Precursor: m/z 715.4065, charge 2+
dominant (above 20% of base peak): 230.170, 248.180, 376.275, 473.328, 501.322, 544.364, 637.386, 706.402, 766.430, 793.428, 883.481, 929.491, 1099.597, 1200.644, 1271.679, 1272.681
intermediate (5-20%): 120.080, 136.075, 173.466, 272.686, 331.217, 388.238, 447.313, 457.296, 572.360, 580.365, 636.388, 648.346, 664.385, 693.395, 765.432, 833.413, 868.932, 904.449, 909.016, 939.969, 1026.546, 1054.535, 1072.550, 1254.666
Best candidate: (tmt)-TGIYEGGFK(tmt) (0.99)
Precursor mass error: -2.4 ppm; From protein: protein-histidine N-methyltransferase (CTHT_0060940, G0SF63); Organism: Chaetomium thermophilum; Neutral mass: 1428.798 Da; Order not shown by the fragments: G7-F8
Identified fragments: imm. F at 120.08; imm. Y at 136.08; cleaved tag at 230.17; b1 at 331.22; y1 at 376.28; b2 at 388.24; a3 at 473.33; b3 at 501.32; y3 at 580.37; a4 at 636.39; y4 at 637.39; b4 at 664.39; parent-H2O 2+ at 706.40; a5 at 765.43; y5 at 766.43; b5 at 793.43; y6 at 929.49; a8 at 1026.55; b8 at 1054.54; y8 at 1099.60

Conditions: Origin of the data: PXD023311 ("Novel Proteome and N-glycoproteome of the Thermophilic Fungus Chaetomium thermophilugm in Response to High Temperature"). Material from Thermochaetoides thermophila was analysed. Conditions of this sample: strain: CGMCC 3.17990; material: mycelium; medium: CCM medium; time: 3 days growth; temperature: 30, 50 and 55 °C mixed in one TMT set; fraction: 8. Proteolytic enzyme: trypsin. Instrument: Q Exactive Plus; fragmentation: HCD.